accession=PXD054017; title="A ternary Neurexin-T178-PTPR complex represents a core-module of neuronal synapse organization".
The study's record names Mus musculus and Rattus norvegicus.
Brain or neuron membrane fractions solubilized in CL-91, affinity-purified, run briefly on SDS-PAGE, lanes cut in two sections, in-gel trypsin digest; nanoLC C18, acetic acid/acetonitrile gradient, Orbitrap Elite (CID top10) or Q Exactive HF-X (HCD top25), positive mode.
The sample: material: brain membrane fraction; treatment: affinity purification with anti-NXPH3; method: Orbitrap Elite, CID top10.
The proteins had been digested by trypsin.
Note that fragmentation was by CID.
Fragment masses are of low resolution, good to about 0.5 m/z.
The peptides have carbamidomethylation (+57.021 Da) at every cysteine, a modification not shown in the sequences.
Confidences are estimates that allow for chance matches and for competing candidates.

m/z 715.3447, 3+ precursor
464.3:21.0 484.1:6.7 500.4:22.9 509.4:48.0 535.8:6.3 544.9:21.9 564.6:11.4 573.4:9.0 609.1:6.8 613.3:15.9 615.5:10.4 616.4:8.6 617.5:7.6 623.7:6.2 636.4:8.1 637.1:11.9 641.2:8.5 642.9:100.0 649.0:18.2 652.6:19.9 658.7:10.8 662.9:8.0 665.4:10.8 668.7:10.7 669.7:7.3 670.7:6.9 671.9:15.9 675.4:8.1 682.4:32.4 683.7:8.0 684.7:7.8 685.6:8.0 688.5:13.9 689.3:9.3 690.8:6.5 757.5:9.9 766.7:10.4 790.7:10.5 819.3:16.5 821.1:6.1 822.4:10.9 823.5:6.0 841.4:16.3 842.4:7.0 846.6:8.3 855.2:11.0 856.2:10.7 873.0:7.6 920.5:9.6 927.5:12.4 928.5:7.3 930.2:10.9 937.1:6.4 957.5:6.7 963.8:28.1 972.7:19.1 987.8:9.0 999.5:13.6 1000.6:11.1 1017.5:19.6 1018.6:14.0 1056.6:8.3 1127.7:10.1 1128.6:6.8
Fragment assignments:
- 573.4: y5
- 819.3: y7 +MD
- 920.5: y8 +T
- 1017.5: y9 +P
- 509.4: y9++
- 544.9: y10++ +A
- 652.6: y12++ +SQ
- 766.7: y14++ +DL
- 972.7: y17++ +PWE
- 613.3: b5
- 841.4: b7 +DL
- 1056.6: b9 +SQ
- 564.6: b10++ +A
- 535.8: y10-H2O++
- 999.5: b18++ or y9-H2O
- 842.4: b7 M+1
- 1018.6: y9 M+1
Leading candidate: LSPWEDLSQAPTMDSPLEK
Confidence: 0.99
Theoretical neutral mass: 2143.0143 Da
Matched intensity: 31%
Neutral mass: 2143.012 Da
Stretches of unproven order: L1-S2, P3-E5, D6-L7, S8-Q9, M13-D14, S15-K19